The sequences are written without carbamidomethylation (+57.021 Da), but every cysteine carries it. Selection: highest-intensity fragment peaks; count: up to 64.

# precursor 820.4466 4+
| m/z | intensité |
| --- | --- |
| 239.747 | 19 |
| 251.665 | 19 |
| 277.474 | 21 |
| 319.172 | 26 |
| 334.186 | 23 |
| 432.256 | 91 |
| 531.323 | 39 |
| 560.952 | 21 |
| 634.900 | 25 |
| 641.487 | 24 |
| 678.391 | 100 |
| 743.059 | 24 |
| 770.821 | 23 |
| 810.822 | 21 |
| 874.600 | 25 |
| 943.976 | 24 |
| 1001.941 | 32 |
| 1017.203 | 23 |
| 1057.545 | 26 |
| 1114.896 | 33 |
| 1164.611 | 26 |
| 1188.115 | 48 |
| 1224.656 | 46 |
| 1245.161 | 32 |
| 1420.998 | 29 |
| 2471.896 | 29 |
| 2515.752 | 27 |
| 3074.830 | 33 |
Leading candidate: IVQFQ[Deamidated]SKPNTILLPHHADADFLLFVLSGR via the M+1 peak (prob. 30%) / IVQ[Deamidated]FQSKPNTILLPHHADADFLLFVLSGR via the M+1 peak (prob. 25%)
Precursor neutral mass: 3277.757 Da (M+1 peak)
Interpreted peaks under the best match: y3 = 319.17, y4 = 432.26, y5 = 531.32, y6 = 678.39, b20+++ = 743.06

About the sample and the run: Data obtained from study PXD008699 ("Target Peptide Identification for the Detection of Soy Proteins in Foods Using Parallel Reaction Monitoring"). The sample originates from Glycine max. Cleavage enzyme: trypsin. Fragmentation was carried out by HCD, with Q Exactive as the instrument.